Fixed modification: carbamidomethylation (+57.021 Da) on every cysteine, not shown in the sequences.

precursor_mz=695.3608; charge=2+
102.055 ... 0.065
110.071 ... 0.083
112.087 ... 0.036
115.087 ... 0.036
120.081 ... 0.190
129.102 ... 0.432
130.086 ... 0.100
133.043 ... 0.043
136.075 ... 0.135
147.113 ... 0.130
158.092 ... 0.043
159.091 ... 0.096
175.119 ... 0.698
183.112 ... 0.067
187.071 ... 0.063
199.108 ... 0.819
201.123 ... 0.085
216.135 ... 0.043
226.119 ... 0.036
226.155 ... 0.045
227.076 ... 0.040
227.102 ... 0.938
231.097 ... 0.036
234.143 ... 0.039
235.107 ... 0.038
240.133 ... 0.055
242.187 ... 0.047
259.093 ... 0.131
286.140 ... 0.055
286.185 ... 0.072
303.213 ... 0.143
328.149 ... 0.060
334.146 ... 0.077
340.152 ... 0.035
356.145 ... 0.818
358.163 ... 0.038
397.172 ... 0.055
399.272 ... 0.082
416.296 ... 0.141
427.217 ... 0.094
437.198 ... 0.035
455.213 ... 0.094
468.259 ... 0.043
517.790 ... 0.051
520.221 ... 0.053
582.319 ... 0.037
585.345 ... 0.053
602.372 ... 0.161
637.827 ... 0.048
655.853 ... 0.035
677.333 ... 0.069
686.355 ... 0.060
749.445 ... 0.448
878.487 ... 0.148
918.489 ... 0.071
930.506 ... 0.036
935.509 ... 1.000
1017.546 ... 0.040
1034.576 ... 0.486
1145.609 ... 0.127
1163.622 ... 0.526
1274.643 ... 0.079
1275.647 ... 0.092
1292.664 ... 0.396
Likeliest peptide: PEEVGEFWLKR
Conf.: 99%
Mods: none
Formula: C65H96N16O18
Intensity explained: 84%
Cleavages seen: 10 of 10
Measured neutral mass: 1388.707 Da
Fragment ions: imm E 102.055, imm R-NH3 112.087, imm F 120.081, y_1-NH3 158.092, imm W 159.091, y_1 175.119, internal-GE 187.071, a_2 199.108, b_2 227.102, internal-EE-CO 231.097, internal-LK 242.187, internal-EE 259.093, internal-EVG 286.140, y_2-NH3 286.185, y_2 303.213, a_3 328.149, internal-EEV-H2O 340.152, b_3 356.145, internal-EEV 358.163, y_3-NH3 399.272, y_3 416.296, a_4 427.217, b_4-H2O 437.198, b_4 455.213, y_7²⁺ 468.259, y_8²⁺ 517.790, internal-GEFW 520.221, y_9²⁺ 582.319, y_4-NH3 585.345, y_4 602.372, y_10-H2O²⁺ 637.827, prec-H2O²⁺ 686.355, y_5 749.445, y_6 878.487, y_7-NH3 918.489, y_7 935.509, y_8-NH3 1017.546, y_8 1034.576, y_9-H2O 1145.609, y_9 1163.622, y_10-H2O 1274.643, y_10-H2O isotope 1275.647, y_10 1292.664

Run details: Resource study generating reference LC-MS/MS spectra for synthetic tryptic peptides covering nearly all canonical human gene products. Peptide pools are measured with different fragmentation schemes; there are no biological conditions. Recorded for this sample: run type: standard. How were the ions fragmented? By HCD. No biological sample was used; the peptides were synthesised.